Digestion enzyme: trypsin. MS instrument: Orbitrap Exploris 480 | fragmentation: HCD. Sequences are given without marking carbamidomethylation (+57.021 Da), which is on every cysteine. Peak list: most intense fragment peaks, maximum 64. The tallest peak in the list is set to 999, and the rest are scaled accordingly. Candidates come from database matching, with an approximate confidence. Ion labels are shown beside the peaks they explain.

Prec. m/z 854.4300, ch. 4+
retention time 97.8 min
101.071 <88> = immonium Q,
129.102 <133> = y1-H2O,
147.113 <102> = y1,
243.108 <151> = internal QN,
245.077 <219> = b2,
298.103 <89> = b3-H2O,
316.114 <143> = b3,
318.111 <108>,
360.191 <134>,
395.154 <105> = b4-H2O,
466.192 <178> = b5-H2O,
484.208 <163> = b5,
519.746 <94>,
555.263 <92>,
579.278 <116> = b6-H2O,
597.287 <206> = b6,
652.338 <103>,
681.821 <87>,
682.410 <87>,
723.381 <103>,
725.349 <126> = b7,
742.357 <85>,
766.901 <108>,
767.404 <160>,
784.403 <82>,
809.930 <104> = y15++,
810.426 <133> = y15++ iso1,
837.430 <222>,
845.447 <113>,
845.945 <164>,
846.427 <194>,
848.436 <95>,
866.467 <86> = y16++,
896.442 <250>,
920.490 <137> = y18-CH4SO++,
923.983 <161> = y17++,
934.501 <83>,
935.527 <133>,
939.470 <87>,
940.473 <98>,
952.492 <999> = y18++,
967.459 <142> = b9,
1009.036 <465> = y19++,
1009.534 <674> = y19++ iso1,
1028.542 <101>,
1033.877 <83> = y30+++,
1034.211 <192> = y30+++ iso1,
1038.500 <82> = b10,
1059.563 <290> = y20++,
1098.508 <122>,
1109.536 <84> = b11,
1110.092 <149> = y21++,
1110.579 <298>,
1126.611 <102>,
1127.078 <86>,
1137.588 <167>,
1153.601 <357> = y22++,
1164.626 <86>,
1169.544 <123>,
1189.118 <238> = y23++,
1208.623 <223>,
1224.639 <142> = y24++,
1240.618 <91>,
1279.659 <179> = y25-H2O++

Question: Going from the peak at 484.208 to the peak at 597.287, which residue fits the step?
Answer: The gap is 113.079, which matches leucine or isoleucine (L/I), residue mass 113.084.

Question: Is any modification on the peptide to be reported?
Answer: Yes, record oxidation on M28.

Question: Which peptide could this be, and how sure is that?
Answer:
* EDAPAIQNQAASTTLGDIDALAALKEQM[Oxidation]EAGKK [0.99]

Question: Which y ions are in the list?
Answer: y1, y15, y16, y17, y18, y19, y20, y21, y22, y23, y24 and y30.

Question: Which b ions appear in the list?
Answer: b2, b3, b5, b6, b7, b9, b10 and b11.